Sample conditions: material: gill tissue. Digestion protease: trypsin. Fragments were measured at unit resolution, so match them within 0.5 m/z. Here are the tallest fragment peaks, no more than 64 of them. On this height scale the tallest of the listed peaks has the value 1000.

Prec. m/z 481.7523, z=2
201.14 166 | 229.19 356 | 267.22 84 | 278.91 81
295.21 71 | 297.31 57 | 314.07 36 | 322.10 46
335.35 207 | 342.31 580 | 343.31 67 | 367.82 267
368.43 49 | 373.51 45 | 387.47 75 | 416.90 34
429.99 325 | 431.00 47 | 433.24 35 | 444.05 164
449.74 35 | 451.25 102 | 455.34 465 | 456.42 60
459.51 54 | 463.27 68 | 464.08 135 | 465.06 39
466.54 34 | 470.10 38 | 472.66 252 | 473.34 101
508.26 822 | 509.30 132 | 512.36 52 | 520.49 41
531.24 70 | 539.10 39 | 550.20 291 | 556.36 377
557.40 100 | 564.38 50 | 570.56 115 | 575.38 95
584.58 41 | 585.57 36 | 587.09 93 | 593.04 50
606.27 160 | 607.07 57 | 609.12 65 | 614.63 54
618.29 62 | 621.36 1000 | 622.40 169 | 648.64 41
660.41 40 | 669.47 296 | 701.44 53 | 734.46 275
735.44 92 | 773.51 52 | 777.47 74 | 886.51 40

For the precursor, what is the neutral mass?
From (m/z − 1.00728) × 2 we get 961.490 Da.

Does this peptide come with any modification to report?
Yes, this peptide carries oxidation on M7.

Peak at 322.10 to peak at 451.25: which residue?
With a residue mass of 129.04, glutamate (E) matches the gap of 129.15.

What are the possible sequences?
* DLILGEM[Oxidation]R (0.98)

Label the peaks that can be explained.
621.36 = y5, 508.26 = y4, 342.31 = b3, 455.34 = b4, 229.19 = b2, 734.46 = y6, 367.82 = y6^2+, 472.66 = p-H2O^2+, 622.40 = y5 isotope, 201.14 = a2, 509.30 = y4 isotope, 451.25 = y3, 735.44 = y6 isotope, 456.42 = b4 isotope, 512.36 = b5, 322.10 = y2, 433.24 = y3-H2O

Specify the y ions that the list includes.
y2, y3, y4, y5 and y6.

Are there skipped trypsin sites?
Missed cleavages: none.

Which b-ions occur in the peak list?
b2, b3, b4 and b5.